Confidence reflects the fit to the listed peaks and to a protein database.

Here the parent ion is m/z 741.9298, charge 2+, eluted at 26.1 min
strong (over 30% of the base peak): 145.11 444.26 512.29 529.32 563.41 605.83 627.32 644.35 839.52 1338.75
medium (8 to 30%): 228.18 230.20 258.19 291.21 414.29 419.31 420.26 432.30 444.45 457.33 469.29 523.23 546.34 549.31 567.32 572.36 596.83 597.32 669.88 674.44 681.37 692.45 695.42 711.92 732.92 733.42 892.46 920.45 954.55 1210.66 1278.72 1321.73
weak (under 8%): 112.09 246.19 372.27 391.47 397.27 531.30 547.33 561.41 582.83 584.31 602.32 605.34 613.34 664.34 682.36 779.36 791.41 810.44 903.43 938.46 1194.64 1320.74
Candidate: [+144.1021]-LRDDFEK[+144.1021]K[+144.1021]
Reliability: 90%
Mods: an iTRAQ 4-plex tag on the N-terminus, an iTRAQ 4-plex tag on K7 and an iTRAQ 4-plex tag on K8 | Elemental formula: C58[13C]9H111N16[15N]3O18 | Explained intensity: 58% | Bonds covered: 7 of 7 | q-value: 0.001 | Protein: Thyroid hormone receptor-associated protein 3 (THRAP3, Q9Y2W1) | Location: 414-421 | Organism: Homo sapiens | Measured neutral mass: 1481.845 Da | Order not fixed by the main ion series: none
Fragment annotation: {"112.09": "R-NH3 immonium", "145.11": "intact tag", "230.20": "a(1)", "258.19": "b(1)", "291.21": "y(1)", "397.27": "b(2)-NH3", "414.29": "b(2)", "420.26": "y(4)^2", "512.29": "b(3)-NH3", "529.32": "b(3)", "531.30": "int. FEK[+144.1021]-H2O", "549.31": "int. FEK[+144.1021]", "563.41": "y(2)", "596.83": "b(7)^2", "597.32": "b(7)^2 13C", "613.34": "y(7)^2", "627.32": "b(4)-NH3", "644.35": "b(4)", "664.34": "int. DFEK[+144.1021]", "674.44": "y(3)-H2O", "692.45": "y(3)", "732.92": "prec-H2O^2", "733.42": "prec-NH3^2", "791.41": "b(5)", "839.52": "y(4)", "892.46": "a(6)", "903.43": "b(6)-NH3", "920.45": "b(6)", "954.55": "y(5)"}

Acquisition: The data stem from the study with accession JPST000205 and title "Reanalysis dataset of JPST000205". Source species: Homo sapiens. Experimental condition: strain: HCT116; material: cells; health: colorectal cancer; itraq mix: metastatic clone (116, 117) vs non-metastatic parent clone (114, 115). The digest was prepared with trypsin. Instrument | LTQ Orbitrap Velos.